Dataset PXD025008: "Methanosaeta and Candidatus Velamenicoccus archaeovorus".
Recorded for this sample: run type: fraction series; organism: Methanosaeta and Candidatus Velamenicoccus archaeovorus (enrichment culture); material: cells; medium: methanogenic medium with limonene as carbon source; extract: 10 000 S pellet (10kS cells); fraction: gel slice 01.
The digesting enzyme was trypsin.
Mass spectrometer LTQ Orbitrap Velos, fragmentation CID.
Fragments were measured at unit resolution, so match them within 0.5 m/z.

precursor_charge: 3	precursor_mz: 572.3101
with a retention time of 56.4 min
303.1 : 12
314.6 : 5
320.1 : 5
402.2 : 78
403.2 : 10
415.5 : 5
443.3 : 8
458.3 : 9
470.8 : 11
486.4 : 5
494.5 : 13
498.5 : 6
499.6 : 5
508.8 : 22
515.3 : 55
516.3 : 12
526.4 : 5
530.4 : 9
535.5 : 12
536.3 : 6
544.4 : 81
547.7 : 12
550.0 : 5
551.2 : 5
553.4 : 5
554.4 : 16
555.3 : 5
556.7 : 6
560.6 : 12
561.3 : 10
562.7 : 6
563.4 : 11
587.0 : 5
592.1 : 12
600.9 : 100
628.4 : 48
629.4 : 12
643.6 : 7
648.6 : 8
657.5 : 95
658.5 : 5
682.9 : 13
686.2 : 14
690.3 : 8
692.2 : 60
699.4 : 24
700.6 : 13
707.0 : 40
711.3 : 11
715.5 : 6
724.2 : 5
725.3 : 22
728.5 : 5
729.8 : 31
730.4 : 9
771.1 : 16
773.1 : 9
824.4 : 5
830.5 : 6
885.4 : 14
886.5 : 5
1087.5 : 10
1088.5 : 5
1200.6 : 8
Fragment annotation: 600.9 b11²⁺, 657.5 b12²⁺, 544.4 b10²⁺ or y9²⁺, 402.2 y3, 515.3 y4, 628.4 y5, 707.0 b13²⁺, 699.4 y6, 508.8 b9²⁺, 771.1 b14²⁺, 885.4 b8, 700.6 y6 isotope, 303.1 y2, 516.3 y4 isotope, 629.4 y5 isotope, 535.5 y9-H2O²⁺ or b10-H2O²⁺, 403.2 y3 isotope, 1087.5 b10 or y9, 773.1 y13²⁺, 1200.6 b11, 443.3 b8²⁺, 830.5 y7, 715.5 y12²⁺, 886.5 b8 isotope
Assignment: GLDKVDEQMALLVQR, probability 99%
Mods: none; Molecular formula: C73H127N21O24S; Mass error: +0.1 ppm; Backbone bonds with an ion: 9 of 14; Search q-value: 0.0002; Order taken from the database: G1-L2, K4-Q8